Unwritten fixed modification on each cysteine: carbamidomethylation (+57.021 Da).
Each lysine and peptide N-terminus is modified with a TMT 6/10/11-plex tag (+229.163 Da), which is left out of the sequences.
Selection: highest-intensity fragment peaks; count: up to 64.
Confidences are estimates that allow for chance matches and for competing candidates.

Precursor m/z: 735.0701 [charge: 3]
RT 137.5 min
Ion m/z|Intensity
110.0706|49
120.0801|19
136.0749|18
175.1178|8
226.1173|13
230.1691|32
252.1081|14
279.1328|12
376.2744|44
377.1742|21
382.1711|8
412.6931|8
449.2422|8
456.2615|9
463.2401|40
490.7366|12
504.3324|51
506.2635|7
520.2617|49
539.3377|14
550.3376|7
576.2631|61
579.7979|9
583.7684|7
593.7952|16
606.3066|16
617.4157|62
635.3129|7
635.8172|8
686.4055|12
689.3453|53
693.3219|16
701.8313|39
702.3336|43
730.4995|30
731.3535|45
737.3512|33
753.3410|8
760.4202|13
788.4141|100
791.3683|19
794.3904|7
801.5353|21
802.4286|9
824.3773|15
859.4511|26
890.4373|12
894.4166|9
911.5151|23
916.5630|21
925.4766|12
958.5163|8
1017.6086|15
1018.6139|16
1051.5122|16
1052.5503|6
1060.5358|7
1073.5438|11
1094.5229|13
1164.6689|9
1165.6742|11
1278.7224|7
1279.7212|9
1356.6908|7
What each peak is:
- immonium H, 110.07
- immonium F, 120.08
- intact tag, 230.17
- internal HN, 252.11
- y1, 376.27
- b6++, 463.24
- y2, 504.33
- b7++, 520.26
- b3, 576.26
- b8++, 593.80
- y3, 617.42
- b9-H2O++, 635.31
- b9-H2O++ isotope, 635.82
- b4, 689.35
- b10-NH3++, 693.32
- b10++, 701.83
- b10++ isotope, 702.33
- y4, 730.50
- b11++, 737.35
- a5, 760.42
- b5, 788.41
- y5, 801.54
- y6, 916.56
- b6, 925.48
- y7, 1017.61
- y7 isotope, 1018.61
- y8, 1164.67
- y8 isotope, 1165.67
- y9, 1278.72
- y9 isotope, 1279.72
Likeliest peptide: ACDLVHNFTDAIIQK
Probability correct: 99%
Modified residues: only the fixed ones | Molecular formula: C92[13C]8H161N23[15N]2O28S | Calculated mass: 2202.1873 Da | Precursor error: +0.5 ppm | Intensity explained: 68% | Bonds covered: 12 of 14 | Protein: Uncharacterized protein (A0ABI8ALF3) | Neutral mass: 2202.188 Da

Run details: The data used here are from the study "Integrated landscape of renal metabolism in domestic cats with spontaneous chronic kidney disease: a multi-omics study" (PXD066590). This one is from Felis catus. The sample: material: kidney cortex. Protease for the digest: trypsin. Tandem mass spectra were obtained on Orbitrap Fusion Lumos.